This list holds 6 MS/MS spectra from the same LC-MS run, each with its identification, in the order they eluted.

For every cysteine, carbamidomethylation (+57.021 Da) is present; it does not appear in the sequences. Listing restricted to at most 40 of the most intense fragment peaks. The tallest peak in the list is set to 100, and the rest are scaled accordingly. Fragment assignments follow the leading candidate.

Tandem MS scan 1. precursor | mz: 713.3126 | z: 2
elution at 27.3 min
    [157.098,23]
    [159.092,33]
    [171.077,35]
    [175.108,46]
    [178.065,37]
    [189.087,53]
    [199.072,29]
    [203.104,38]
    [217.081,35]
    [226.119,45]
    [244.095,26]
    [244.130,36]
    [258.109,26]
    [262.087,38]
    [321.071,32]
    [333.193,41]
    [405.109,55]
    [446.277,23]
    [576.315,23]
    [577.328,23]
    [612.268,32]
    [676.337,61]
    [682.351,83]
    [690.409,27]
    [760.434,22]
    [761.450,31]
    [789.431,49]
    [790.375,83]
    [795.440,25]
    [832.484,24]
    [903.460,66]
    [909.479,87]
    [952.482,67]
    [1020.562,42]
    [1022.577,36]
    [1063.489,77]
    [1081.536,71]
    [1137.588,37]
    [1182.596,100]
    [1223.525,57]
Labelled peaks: 159.092: imm W, 175.108: a2+, 203.104: b2+, 333.193: y2+, 446.277: y3+, 612.268: y9++, 676.337: y5+, 790.375: y6+, 903.460: y7+, 1063.489: y8+, 1223.525: y9+
Peptide candidates:
1) TTCCINDDLWK (0.99)
Mods: only the fixed ones
Formula: C59H92N16O21S2

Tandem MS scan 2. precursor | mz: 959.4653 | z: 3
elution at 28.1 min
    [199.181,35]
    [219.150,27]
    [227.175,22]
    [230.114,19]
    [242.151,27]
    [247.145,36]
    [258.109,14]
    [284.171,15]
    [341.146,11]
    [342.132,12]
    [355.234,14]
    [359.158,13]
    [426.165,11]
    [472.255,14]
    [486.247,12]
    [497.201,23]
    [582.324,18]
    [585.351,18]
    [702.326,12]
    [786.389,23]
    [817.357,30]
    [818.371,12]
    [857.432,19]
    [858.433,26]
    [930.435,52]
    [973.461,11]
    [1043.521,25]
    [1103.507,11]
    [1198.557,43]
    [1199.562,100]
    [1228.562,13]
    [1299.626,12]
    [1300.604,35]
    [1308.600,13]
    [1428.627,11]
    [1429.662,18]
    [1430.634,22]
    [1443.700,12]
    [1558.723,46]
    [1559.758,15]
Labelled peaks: 199.181: a2+, 227.175: b2+, 284.171: y2+, 341.146: int. TQE-H2O, 355.234: b3+, 359.158: int. TQE, 486.247: y4+, 702.326: y6+, 817.357: y7+, 930.435: y8+, 1043.521: y9+, 1443.700: y13+, 1558.723: y14+
Peptide candidates:
1) IIQTQETYNNIDTNNAIIDSEAMHK (0.90)
Mods: none
Formula: C121H194N34O45S

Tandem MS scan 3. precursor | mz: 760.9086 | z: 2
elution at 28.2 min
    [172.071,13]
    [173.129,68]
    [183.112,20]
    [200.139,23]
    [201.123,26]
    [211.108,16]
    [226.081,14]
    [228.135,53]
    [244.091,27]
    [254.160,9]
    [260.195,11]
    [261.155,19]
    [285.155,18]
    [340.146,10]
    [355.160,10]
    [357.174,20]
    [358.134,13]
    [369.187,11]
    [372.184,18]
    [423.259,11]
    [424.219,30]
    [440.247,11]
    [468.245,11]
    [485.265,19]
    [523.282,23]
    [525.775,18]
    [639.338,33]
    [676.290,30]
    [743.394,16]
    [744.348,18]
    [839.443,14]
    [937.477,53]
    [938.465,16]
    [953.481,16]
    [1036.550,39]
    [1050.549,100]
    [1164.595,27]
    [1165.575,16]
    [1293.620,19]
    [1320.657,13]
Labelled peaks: 173.129: a2+, 183.112: b2-H2O+, 201.123: b2+, 261.155: y2+, 285.155: int. LGN, 355.160: b4-NH3+, 372.184: b4+, 424.219: y3+, 468.245: b5-NH3+, 485.265: b5+, 523.282: y4+, 937.477: y8+, 1036.550: y9+
Peptide candidates:
1) SLGNLVNNSVVYNK (0.99)
Mods: none
Formula: C66H109N19O22

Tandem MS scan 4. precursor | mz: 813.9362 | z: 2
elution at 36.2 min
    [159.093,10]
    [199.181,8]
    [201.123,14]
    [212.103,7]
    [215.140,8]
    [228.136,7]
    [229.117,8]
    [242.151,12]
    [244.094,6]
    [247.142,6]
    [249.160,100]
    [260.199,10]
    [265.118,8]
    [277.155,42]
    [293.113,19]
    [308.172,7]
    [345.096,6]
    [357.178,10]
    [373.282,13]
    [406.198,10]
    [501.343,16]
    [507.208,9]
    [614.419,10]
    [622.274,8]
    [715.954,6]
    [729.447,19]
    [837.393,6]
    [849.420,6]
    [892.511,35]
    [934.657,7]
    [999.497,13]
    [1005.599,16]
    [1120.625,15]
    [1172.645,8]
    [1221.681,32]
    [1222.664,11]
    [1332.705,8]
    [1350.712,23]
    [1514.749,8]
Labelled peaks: 201.123: int. DI-CO, 229.117: int. DI, 242.151: int. IQ, 249.160: a2+, 260.199: y2+, 265.118: int. YE-CO, 277.155: b2+, 293.113: int. YE, 357.178: int. DIQ, 373.282: y3+, 406.198: b3+, 501.343: y4+, 507.208: int. DIYD, 614.419: y5+, 622.274: b5+, 729.447: y6+, 892.511: y7+, 1005.599: y8+, 1120.625: y9+, 1221.681: y10+, 1332.705: y11-H2O+, 1350.712: y11+
Peptide candidates:
1) IYETDIYDIQIIK (0.99)
Mods: none
Formula: C76H119N15O24

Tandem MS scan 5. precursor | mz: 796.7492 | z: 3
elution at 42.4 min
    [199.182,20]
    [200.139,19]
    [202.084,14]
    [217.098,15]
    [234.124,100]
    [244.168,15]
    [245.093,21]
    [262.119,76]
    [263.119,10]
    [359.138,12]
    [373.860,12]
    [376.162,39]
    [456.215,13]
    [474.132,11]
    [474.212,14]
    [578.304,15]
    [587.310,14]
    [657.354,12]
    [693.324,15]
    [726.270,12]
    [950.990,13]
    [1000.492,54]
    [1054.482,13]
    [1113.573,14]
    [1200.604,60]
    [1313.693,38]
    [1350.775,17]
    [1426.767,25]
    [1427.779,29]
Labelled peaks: 234.124: a2+, 245.093: b2-NH3+, 262.119: b2+, 359.138: b3-NH3+, 376.162: b3+, 578.304: y5+, 657.354: y12++, 693.324: y6+, 1000.492: y9+, 1113.573: y10+, 1200.604: y11+, 1313.693: y12+, 1426.767: y13+, 1427.779: y13+ 13C
Peptide candidates:
1) NFNIDTGSILISIGHIDSCALK (0.90)
Mods: only the fixed ones
Formula: C104H170N28O34S

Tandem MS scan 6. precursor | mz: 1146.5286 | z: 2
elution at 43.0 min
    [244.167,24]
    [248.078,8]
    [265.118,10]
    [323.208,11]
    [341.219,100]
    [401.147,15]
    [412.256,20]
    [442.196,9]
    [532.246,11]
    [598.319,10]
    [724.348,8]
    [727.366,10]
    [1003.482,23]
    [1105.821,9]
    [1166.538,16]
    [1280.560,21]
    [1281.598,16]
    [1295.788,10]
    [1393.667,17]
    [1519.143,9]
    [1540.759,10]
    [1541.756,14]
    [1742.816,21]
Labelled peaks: 244.167: y2+, 265.118: a2+, 323.208: y3-H2O+, 341.219: y3+, 412.256: y4+, 532.246: b5-H2O+, 598.319: y6+, 727.366: y7+, 1003.482: y9+, 1166.538: y10+, 1280.560: y11+, 1393.667: y12+, 1540.759: y13+, 1541.756: y13+ 13C, 1742.816: y15+
Peptide candidates:
1) EYSGLSDFLNYFEEGEAPPK (0.99)
Mods: none
Formula: C105H146N22O36

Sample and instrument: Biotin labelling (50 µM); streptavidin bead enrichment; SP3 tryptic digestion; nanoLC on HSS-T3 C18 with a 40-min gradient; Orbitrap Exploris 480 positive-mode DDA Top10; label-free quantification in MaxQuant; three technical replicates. Experimental condition: organism: Plasmodium falciparum; strain: NF54; extract: streptavidin pull-down of biotinylated proteins; method: nanoLC-MS/MS Orbitrap Exploris 480 DDA positive mode. Digestion of the proteins employed trypsin. Fragmentation | HCD.